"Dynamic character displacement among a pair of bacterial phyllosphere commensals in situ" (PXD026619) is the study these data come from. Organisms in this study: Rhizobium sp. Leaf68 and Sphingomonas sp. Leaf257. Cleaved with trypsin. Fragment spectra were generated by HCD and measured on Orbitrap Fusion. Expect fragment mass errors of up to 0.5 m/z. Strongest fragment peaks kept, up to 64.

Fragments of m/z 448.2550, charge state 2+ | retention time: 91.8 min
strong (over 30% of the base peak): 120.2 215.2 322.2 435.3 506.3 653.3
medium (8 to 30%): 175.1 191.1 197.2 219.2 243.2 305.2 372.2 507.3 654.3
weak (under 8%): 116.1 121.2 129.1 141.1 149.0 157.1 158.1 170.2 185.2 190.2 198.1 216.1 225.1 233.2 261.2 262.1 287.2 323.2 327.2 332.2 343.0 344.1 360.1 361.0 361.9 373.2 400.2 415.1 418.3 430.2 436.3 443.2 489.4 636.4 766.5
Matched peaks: imm F at 120.2, y4 at 506.3, y5 at 653.3, y3 at 435.3, a2 at 215.2, y2 at 322.2, b3-H2O at 372.2, y1 at 175.1, y2-NH3 at 305.2, y5 isotope at 654.3, b2 at 243.2, y4 isotope at 507.3, b2-H2O at 225.1, y3 isotope at 436.3, b4-H2O at 443.2, y3-NH3 at 418.3, y1-NH3 at 158.1, y5-NH3 at 636.4, y4-NH3 at 489.4, y1-H2O at 157.1, y5^2 at 327.2, b3-H2O isotope at 373.2
Top hit: ELFALFR
Reliability: almost certain
Theoretical neutral mass: 894.4963 Da | Precursor error: -1.0 ppm | Matched intensity: 83% | Bond coverage: 5 of 6